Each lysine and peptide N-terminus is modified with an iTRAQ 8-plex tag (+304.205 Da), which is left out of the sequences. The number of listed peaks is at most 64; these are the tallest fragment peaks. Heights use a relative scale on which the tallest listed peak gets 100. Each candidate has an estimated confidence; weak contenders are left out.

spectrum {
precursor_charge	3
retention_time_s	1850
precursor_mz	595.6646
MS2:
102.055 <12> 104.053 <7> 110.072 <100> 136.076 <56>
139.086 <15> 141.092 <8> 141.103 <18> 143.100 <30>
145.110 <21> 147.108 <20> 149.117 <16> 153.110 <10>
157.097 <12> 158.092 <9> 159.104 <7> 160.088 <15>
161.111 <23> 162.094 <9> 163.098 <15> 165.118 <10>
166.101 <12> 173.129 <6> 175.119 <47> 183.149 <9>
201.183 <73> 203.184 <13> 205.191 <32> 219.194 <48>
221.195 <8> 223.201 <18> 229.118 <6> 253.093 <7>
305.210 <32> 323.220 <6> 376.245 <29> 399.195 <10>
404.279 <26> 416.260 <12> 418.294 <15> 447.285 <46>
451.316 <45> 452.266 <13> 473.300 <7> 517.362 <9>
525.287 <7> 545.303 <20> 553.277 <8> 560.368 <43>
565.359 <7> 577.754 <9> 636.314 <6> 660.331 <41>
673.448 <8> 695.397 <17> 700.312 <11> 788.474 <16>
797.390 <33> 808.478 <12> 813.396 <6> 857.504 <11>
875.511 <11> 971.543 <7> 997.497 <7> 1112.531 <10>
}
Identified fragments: 102.055 [Imm-E], 110.072 [Imm-H], 158.092 [y1-NH3], 175.119 [y1], 305.210 [tag ion], 376.245 [b1], 399.195 [y6++], 416.260 [y3], 447.285 [b2], 545.303 [y4], 560.368 [b3], 660.331 [y5], 673.448 [b4], 788.474 [b5], 797.390 [y6], 857.504 [b6-H2O], 875.511 [b6], 997.497 [y8], 1112.531 [y9]
First choice: AALLDSLHDELQR (prob. 0.99)
Theoretical neutral mass: 1783.9735 Da
Explained intensity: 40%
Cleavages seen: 11 of 12
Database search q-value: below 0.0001
Observed mass: 1783.972 Da
Residues the ladder does not order: L11-Q12

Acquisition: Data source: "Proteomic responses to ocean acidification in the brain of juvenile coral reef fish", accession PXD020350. This sample is of Acanthochromis polyacanthus origin. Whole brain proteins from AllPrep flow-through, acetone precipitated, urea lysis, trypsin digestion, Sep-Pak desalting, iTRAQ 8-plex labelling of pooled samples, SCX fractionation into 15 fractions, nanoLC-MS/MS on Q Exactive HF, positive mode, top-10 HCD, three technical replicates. Conditions of this sample: material: whole brain; time: juvenile, 5 weeks old; extract: protein, tryptic peptides, SCX fractionated; mixed channels: control and elevated CO2 (short-term, long-term, inter-generational) for sensitive and tolerant parental phenotypes. Proteolysis: trypsin. The experiment used Q Exactive HF as its mass spectrometer.